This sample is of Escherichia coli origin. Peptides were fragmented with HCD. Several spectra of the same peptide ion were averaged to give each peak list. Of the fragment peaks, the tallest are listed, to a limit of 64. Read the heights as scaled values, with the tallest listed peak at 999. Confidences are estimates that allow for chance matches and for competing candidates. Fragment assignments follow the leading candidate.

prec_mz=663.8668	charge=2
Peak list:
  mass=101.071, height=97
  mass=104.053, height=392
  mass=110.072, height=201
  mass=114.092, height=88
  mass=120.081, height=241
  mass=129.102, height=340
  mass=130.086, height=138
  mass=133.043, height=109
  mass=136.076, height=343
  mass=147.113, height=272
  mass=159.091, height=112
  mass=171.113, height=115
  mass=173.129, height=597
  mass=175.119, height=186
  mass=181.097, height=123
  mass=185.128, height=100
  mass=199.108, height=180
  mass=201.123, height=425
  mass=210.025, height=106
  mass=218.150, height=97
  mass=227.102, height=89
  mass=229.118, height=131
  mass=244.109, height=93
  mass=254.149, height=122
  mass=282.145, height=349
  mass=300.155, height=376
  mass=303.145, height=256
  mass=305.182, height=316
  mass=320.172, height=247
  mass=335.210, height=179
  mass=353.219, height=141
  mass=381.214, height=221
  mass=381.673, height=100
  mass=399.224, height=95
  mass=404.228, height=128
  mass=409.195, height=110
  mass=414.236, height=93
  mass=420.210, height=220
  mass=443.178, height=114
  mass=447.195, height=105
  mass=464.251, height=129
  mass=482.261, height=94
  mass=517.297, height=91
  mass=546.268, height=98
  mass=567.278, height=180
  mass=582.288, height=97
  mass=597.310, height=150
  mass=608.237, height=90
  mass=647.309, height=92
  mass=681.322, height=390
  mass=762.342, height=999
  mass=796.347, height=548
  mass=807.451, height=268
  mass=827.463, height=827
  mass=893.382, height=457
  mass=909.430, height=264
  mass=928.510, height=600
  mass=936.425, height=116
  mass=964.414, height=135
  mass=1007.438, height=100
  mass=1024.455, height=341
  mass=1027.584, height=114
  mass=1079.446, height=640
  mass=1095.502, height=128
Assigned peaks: 147.113 y1, 517.297 y5, 827.463 y8, 414.236 y8++, 928.510 y9, 1027.584 y10, 199.108 b2, 300.155 b3, 399.224 b4, 129.102 y1-H2O, 130.086 y1-NH3, 181.097 b2-H2O, 282.145 b3-H2O, 381.214 b4-H2O, 482.261 b5-H2O, 114.092 a1, 171.113 a2, 582.288 int. PNVAEA
Call: [Acetyl]-VGTVTPNVAEAVK 99%
Modified residues: acetylation on the N-terminus; Calculated monoisotopic mass: 1325.7191 Da; Share of listed intensity explained: 29%; Bond coverage: 6 of 12; Protein: Large ribosomal subunit protein uL1 (rplA, P0A7L0); Position in protein: 142-154; Stretches of unproven order: V1-G2, P6-V8, A9-V12